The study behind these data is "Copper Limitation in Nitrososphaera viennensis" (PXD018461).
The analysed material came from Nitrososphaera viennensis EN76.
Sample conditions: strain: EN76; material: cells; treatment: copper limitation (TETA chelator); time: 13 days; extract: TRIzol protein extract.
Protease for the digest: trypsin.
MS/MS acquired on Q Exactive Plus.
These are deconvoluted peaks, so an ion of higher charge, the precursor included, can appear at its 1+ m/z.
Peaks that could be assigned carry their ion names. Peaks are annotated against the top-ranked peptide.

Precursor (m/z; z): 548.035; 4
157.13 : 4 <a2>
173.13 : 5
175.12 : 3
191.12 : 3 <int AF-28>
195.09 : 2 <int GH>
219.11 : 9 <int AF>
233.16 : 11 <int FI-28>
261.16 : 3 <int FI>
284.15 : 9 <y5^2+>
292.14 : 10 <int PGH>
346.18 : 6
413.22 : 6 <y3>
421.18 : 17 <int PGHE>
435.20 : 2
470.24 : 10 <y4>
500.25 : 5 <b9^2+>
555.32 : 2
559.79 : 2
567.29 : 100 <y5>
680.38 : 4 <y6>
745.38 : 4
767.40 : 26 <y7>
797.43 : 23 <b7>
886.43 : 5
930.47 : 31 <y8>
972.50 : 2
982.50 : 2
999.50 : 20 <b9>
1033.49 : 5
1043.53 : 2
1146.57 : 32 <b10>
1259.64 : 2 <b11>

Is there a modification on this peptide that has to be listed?
No modification to report.

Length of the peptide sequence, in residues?
Residue count: 19.

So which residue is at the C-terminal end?
Lysine [K].

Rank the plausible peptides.
LADRLNNMAFIYSLPGHEK [high, 99%]

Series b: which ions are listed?
b7, b9, b10 and b11.

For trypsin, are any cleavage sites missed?
Count: 1. Location: after R4.